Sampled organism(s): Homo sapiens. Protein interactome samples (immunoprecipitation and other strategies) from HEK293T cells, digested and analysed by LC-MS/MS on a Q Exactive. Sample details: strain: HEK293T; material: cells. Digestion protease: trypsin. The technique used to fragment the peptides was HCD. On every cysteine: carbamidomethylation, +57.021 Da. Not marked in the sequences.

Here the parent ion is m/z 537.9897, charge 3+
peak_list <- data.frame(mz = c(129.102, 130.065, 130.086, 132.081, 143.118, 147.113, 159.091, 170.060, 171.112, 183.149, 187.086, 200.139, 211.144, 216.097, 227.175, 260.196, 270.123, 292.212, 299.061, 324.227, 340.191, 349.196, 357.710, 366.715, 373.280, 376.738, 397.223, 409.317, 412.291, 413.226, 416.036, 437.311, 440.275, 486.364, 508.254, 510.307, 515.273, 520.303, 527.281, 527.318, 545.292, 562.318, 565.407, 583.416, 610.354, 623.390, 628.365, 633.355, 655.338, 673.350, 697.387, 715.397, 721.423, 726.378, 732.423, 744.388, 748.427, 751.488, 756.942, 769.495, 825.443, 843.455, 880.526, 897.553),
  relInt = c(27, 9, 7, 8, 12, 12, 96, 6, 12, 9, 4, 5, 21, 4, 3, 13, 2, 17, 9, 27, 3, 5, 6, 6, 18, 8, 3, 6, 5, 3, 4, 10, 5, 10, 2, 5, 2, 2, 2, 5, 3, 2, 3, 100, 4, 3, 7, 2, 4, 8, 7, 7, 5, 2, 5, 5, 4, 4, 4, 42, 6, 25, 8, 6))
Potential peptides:
- VAKLDTSQWPLLLK, near certain
Elemental formula: C76H126N18O20 | Calculated monoisotopic mass: 1610.9396 Da | Error: +4.8 ppm | Backbone bonds with an ion: 12 of 13 | Protein: H/ACA ribonucleoprotein complex subunit DKC1 (DKC1, O60832) | Taxon: Homo sapiens
Marked peaks: y1-H2O (129.102), y1-NH3 (130.086), a2 (143.118), y1 (147.113), imm. W (159.091), b2 (171.112), int. PL-CO (183.149), int. AK (200.139), int. PL (211.144), int. SQ (216.097), int. LL (227.175), y2 (260.196), y5 2+ (292.212), int. PLL (324.227), b7-H2O 2+ (349.196), y3 (373.280), y6-NH3 2+ (376.738), int. WPL (397.223), b4 (412.291), b8-H2O 2+ (413.226), int. PLLL (437.311), y4 (486.364), int. WPLL (510.307), b9 2+ (515.273), b5 (527.318), y5 (583.416), b6-H2O (610.354), b6 (628.365), b7-H2O (697.387), b7 (715.397), y12 2+ (721.423), y13-NH3 2+ (748.427), y13 2+ (756.942), y6 (769.495), b8-H2O (825.443), b8 (843.455), y7-NH3 (880.526), y7 (897.553)